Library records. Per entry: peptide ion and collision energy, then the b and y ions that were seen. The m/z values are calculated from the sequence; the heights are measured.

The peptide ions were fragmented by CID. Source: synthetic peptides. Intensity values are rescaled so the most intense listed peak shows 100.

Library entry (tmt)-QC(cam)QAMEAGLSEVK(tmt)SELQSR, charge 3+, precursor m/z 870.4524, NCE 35
358.229,19 b1
390.210,6 y3
503.294,48 y4
518.259,19 b2
538.817,10 y7++
588.351,68 y8++
632.336,10 y5
646.318,32 b3
696.388,29 y10++
717.355,55 b4
719.368,35 y6
752.930,16 y11++
781.441,19 y12++
816.960,97 y13++
848.396,74 b5
881.481,13 y14++
945.995,35 b13++
947.001,65 y15++
977.438,58 b6
982.520,29 y16++
989.511,19 b14++
1046.549,16 y17++
1048.475,26 b7
1054.032,100 b15++
1076.626,19 y7
1105.497,29 b8
1110.574,29 b16++
1126.564,90 y18++
1174.603,39 b17++
1175.695,32 y8
1218.581,97 b9
1304.737,10 y9
1305.613,13 b10
1391.769,19 y10
1434.656,13 b11
1504.853,6 y11
1561.875,10 y12
1632.912,3 y13

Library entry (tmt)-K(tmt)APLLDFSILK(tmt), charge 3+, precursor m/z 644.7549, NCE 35
294.218,2 b1++
329.736,7 b2++
376.276,26 y1
378.263,3 b3++
434.805,22 b4++
489.360,49 y2
491.347,24 b5++
548.860,100 b6++
587.428,4 b1
602.444,19 y3
622.394,26 b7++
658.465,4 b2
665.910,58 b8++
673.418,2 y10++
689.476,26 y4
722.452,25 b9++
778.994,19 b10++
836.544,34 y5
868.602,2 b4
951.571,12 y6
981.686,2 b5
1064.655,4 y7
1096.713,2 b6
1274.792,3 y9
1345.829,1 y10

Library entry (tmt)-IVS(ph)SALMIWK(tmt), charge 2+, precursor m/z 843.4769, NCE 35
343.254,38 b1
376.276,60 y1
442.323,26 b2
460.285,1 y5++
539.320,3 y7++
562.355,100 y2
609.321,1 b3
622.819,6 y8++
675.439,59 y3
696.353,7 b4
767.390,28 b5
806.480,74 y4
880.474,33 b6
919.564,39 y5
990.601,23 y6
1011.515,31 b7
1077.633,78 y7
1124.599,46 b8
1244.631,14 y8
1310.678,17 b9
1343.700,14 y9

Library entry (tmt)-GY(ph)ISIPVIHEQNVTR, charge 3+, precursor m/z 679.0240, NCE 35
276.167,2 y2
375.235,2 y3
442.223,26 y7++
489.278,10 y4
498.765,19 y8++
530.221,4 b2
548.299,6 y9++
596.825,100 y10++
617.337,18 y5
643.305,11 b3
645.346,8 b9++
653.367,12 y11++
709.868,9 b10++
730.337,6 b4
746.379,28 y6
753.425,2 y13++
773.897,4 b11++
830.919,6 b12++
843.422,36 b5
880.453,7 b13++
883.438,37 y7
930.977,5 b14++
940.474,7 b6
996.522,12 y8
1039.543,12 b7
1095.591,3 y9
1152.627,8 b8
1192.643,8 y10

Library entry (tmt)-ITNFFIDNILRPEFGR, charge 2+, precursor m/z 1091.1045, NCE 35
343.254,5 b1
379.209,2 y3
444.302,4 b2
551.312,1 y9++
558.345,12 b3
605.304,5 y5
608.825,1 y10++
705.413,13 b4
761.405,12 y6
812.436,4 y13++
837.482,2 b12++
852.482,21 b5
869.457,5 y14++
874.489,9 y7
919.981,12 y15++
965.566,20 b6
975.538,4 b14++
987.573,8 y8
1004.049,41 b15++
1080.593,100 b7
1101.616,87 y9
1194.636,10 b8
1216.643,5 y10
1307.720,19 b9
1329.727,3 y11
1420.804,31 b10
1476.796,3 y12
1623.864,2 y13
1737.907,1 y14